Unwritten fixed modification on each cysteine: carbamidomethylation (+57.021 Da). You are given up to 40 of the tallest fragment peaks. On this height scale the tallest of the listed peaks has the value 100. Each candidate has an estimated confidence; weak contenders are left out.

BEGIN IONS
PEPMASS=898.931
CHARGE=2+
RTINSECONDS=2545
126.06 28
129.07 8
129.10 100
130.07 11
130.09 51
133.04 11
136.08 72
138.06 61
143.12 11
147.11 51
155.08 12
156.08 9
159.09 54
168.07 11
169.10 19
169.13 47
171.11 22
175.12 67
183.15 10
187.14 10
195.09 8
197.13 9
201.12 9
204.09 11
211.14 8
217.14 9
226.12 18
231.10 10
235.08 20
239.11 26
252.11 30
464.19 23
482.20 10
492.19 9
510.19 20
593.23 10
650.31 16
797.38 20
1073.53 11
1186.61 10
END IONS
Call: EENHTLYIFGWMTR (probable, 90%)
Molecular formula: C82H117N21O23S
Bonds covered: 6 of 13
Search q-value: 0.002
Marked peaks: 136.08 = imm Y, 159.09 = imm W, 175.12 = y1, 231.10 = a2, 482.20 = a4, 492.19 = b4-H2O, 510.19 = b4, 593.23 = b5-H2O, 650.31 = y5, 797.38 = y6, 1073.53 = y8, 1186.61 = y9

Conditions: The sample: organism: Vibrio anguillarum. Digestion protease: trypsin. Measured on Q Exactive (HCD).